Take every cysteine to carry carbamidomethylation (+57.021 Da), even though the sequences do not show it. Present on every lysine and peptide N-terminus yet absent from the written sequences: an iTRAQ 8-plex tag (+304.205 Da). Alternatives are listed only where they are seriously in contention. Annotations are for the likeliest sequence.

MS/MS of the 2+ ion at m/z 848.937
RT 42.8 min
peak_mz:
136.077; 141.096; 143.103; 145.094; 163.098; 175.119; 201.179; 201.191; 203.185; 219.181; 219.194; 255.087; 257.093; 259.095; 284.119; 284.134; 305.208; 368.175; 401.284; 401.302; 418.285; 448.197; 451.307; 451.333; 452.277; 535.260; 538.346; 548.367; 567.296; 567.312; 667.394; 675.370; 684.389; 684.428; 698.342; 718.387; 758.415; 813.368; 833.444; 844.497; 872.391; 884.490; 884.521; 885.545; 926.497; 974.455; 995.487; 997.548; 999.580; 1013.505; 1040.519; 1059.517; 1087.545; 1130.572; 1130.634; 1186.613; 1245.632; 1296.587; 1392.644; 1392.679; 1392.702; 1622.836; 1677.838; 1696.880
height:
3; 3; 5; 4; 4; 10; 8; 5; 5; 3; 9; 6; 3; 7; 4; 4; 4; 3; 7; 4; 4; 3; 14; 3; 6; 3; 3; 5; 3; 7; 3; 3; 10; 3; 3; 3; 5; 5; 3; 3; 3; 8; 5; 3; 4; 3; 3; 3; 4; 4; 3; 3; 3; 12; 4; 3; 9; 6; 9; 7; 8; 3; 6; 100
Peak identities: 175.119 = y1; 401.284 = y3; 684.389 = y6; 884.521 = y8; 1130.572 = y10; 1245.632 = y11; 452.277 = b1; 567.312 = b2; 698.342 = b3; 813.368 = b4; 1013.505 = b6; 1296.587 = b9; 995.487 = b6-H2O; 1696.880 = prec; 305.208 = intact tag
Suggested sequence: FDMDSLPADLIR
Confidence in the match: almost certain
Runners-up: none
Modifications: only the fixed ones
Formula: C68[13C]7H121N18[15N]O23S
Share of listed intensity explained: 46%
Backbone bonds with an ion: 7 of 11
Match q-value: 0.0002
Protein match: Lipoxygenase (Ahy_A09g045390, A0A445BMA0)
Residues: 672-683
Precursor neutral mass: 1695.859 Da

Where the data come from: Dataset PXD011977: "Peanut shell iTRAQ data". The biological material was derived from Arachis hypogaea. Experimental condition: run type: fraction series; material: shell; extract: high-pH reversed-phase peptide fraction; itraq channels: mixed treatment conditions. Proteolysis was carried out with trypsin. MS used: TripleTOF 5600.